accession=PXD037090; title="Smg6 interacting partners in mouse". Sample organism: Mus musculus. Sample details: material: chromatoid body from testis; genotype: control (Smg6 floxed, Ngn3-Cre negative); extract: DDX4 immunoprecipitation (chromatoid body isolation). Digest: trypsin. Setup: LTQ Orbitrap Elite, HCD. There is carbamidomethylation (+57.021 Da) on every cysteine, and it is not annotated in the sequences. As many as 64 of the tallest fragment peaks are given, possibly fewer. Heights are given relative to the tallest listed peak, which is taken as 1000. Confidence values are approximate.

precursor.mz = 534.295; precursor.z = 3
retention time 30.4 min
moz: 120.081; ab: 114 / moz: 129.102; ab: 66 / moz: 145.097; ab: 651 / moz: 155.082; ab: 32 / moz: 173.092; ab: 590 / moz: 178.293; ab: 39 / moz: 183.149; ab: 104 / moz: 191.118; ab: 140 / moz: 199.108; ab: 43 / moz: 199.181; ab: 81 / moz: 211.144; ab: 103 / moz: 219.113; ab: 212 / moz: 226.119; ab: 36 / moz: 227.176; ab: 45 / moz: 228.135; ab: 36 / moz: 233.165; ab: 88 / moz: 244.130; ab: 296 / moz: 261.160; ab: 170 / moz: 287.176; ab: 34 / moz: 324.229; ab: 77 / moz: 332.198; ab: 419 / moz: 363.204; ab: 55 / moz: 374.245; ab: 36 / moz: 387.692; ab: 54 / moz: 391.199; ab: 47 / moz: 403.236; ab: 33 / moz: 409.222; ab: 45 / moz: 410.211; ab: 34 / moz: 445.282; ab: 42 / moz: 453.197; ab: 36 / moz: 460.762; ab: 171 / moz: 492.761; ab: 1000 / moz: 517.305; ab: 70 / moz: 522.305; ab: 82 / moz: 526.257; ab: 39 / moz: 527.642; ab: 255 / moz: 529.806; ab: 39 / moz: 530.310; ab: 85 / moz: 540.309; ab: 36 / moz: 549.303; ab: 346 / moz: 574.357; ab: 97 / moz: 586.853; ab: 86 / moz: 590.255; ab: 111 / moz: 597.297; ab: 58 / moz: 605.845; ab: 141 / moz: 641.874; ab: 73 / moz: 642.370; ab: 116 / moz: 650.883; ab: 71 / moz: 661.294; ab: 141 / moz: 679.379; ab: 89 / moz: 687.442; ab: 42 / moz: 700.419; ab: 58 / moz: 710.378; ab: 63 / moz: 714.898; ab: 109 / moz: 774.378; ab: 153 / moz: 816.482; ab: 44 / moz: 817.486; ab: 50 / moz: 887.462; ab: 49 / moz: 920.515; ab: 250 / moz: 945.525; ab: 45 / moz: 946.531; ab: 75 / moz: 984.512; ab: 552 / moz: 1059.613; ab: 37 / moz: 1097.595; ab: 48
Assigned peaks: 453.197 y3 | 590.255 y4 | 661.294 y5 | 774.378 y6 | 387.692 y6^2 | 887.462 y7 | 984.512 y8 | 492.761 y8^2 | 1097.595 y9 | 549.303 y9^2 | 605.845 y10^2 | 679.379 y11^2 | 714.898 y12^2 | 173.092 b2 | 244.130 b3 | 391.199 b4 | 526.257 y4-CH4SO | 597.297 y5-CH4SO | 710.378 y6-CH4SO | 920.515 y8-CH4SO | 460.762 y8-CH4SO^2 | 517.305 y9-CH4SO^2 | 155.082 b2-H2O | 226.119 b3-H2O | 145.097 a2 | 363.204 a4 | 183.149 internal-LP-CO | 191.118 internal-AF-CO | 199.181 internal-LL-CO | 211.144 internal-LP | 219.113 internal-AF | 227.176 internal-LL | 233.165 internal-FL-CO | 261.160 internal-FL | 324.229 internal-LLP | 332.198 internal-AFL | 374.245 internal-FLL | 403.236 internal-AAFL | 445.282 internal-AFLL | 120.081 immonium F
Candidate: TAAFLLPILAHM[Oxidation]MR
Chance of being right: 50%
Next best: TAAFLLPILAHMM[Oxidation]R - 45%
Taxon: Mus musculus
Measured neutral mass: 1599.863 Da
Probable co-eluting peptide: QAVQILEELADKLK/3 at m/z 533.31, with 574.357 y5 | 687.442 y6 | 816.482 y7 | 945.525 y8